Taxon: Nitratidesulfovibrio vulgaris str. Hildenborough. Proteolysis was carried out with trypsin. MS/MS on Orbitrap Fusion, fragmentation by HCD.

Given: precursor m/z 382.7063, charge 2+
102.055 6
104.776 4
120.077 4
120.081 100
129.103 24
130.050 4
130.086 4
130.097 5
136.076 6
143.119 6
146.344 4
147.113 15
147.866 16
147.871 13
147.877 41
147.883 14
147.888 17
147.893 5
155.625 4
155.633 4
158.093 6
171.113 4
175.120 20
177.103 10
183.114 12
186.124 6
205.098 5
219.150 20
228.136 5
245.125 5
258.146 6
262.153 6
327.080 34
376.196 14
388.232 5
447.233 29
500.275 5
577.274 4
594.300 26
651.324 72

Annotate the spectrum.
mz,ion
175.120,y1
262.153,y2
376.196,y3
447.233,y4
594.300,y5
651.324,y6
171.113,b2
158.093,y1-NH3
245.125,y2-NH3
577.274,y5-NH3
143.119,a2
177.103,internal GF-CO
205.098,internal GF
120.081,immonium F

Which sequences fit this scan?
LGFANSR
Assignment confidence: almost certain

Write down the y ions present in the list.
y1, y2, y3, y4, y5 and y6.

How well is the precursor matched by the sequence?
Since the calculated m/z is 382.7061, the error works out to +0.5 ppm.

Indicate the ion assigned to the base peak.
The peak at m/z 120.081 is immonium F: the immonium ion of phenylalanine.

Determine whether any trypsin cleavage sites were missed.
No missed cleavages.